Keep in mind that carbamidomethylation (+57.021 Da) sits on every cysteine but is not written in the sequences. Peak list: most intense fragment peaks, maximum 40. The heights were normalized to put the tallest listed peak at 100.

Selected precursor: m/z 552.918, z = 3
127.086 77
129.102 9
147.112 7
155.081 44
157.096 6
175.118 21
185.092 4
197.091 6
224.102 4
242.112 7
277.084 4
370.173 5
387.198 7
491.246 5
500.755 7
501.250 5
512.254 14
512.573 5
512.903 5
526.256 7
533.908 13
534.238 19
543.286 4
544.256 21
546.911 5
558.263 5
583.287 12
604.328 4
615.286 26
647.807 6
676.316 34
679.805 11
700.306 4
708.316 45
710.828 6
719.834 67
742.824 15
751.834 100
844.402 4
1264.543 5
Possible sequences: {"GPSGENDRPNVM[+15.9949]PDR": "99%"}
Mods: oxidation on M12 | Explained intensity: 83% | Observed mass: 1655.732 Da | Order not fixed by the main ion series: P9-V11, P13-D14
What each peak is:
  175.118 y1
  387.198 y3
  534.238 y4
  844.402 y7
  500.755 y8 2+
  558.263 y9 2+
  615.286 y10 2+
  679.805 y11 2+
  708.316 y12 2+
  751.834 y13 2+
  533.908 y14 3+
  155.081 b2
  242.112 b3
  370.173 y3-NH3
  583.287 y10-CH4SO 2+
  647.807 y11-CH4SO 2+
  676.316 y12-CH4SO 2+
  719.834 y13-CH4SO 2+
  742.824 y13-H2O 2+
  224.102 b3-H2O
  127.086 a2
  546.911 prec-H2O 3+
  157.096 int(PS-CO)
  185.092 int(PS)

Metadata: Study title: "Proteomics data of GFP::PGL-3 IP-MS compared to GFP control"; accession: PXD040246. Source species: Caenorhabditis elegans. Sample details: material: embryos; treatment: heat stress (26 °C); extract: GFP-Trap immunoprecipitation. Protein cleavage by trypsin. Fragmentation: HCD; instrument: Orbitrap Exploris 480.